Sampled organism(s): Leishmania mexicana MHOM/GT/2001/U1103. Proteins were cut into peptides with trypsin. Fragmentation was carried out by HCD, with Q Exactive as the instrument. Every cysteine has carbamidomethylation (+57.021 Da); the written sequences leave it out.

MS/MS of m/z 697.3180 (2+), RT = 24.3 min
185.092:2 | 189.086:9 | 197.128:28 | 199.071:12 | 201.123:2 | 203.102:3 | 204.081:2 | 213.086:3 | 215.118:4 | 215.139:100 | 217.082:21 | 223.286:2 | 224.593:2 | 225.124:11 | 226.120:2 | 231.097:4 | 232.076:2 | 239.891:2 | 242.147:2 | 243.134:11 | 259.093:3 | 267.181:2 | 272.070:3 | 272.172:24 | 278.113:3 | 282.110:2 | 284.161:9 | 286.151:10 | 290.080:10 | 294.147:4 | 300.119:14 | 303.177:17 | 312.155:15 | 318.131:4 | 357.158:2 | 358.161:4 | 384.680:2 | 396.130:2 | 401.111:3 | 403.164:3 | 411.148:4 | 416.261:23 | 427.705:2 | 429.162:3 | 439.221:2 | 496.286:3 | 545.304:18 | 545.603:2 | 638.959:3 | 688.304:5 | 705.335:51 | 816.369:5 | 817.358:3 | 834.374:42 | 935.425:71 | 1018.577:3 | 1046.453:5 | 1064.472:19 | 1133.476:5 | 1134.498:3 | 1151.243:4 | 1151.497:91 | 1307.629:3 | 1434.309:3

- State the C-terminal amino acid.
  It is arginine (R).

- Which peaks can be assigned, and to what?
  y2 +QR (303.177) | y3 +I (416.261) | y4 +E (545.304) | y5 +C (705.335) | y6 +E (834.374) | y7 +T (935.425) | y8 +E (1064.472) | y9 +S (1151.497) | b2 +EI (243.134) | y2-17 (286.151) | y6-18 (816.369) | y6-17 (817.358) | y8-18 (1046.453) | y9-18 (1133.476) | b2-18 (225.124) | b3-18 (312.155) | a2 (215.139) | prec-18^2 (688.304) | SE-28 internal (189.086) | SE-18 internal (199.071) | IS internal (201.123) | ET-28 internal (203.102) | ET-18 internal (213.086) | SE internal (217.082) | ET internal (231.097) | EC-18 internal (272.070) | EC internal (290.080) | SET-18 internal (300.119) | SET internal (318.131) | CEI internal (403.164)

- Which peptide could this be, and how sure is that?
  EISETECEIQR
Confidence: confident, 99%
Competing matches: none

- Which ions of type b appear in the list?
  b2.